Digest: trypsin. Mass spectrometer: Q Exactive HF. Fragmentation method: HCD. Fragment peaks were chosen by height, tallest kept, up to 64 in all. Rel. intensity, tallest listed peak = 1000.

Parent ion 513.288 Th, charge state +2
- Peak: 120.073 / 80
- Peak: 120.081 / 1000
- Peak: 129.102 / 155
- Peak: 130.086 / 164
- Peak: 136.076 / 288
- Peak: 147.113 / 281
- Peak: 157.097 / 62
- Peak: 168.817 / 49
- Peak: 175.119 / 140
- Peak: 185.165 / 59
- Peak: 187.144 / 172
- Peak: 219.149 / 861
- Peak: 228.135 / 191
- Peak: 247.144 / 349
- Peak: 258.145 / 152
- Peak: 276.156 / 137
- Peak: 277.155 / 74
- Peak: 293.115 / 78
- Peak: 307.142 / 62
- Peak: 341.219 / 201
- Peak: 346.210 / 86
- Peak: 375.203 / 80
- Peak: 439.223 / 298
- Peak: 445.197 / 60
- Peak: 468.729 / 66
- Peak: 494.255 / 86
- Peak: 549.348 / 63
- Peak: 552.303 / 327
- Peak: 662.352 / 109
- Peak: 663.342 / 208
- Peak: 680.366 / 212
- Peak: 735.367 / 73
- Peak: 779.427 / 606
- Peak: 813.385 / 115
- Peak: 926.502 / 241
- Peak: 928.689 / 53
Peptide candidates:
1) VFVQLYEK (confidence 99%)
Monoisotopic mass: 1024.5593 Da | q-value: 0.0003 | Observed mass: 1024.561 Da | Stretches of unproven order: none
Assigned peaks: immonium F 120.081, a2+ 219.149, y6+ 779.427, b2+ 247.144, y4+ 552.303, y3+ 439.223, immonium Y 136.076, y1+ 147.113, y7+ 926.502, y5+ 680.366, y5-NH3+ 663.342, internal VQL 341.219, internal VQ 228.135, y1-NH3+ 130.086, y1-H2O+ 129.102, y2-H2O+ 258.145, y2+ 276.156, y5-H2O+ 662.352, b3+ 346.210, internal FVQ 375.203, internal YE 293.115, internal LY 277.155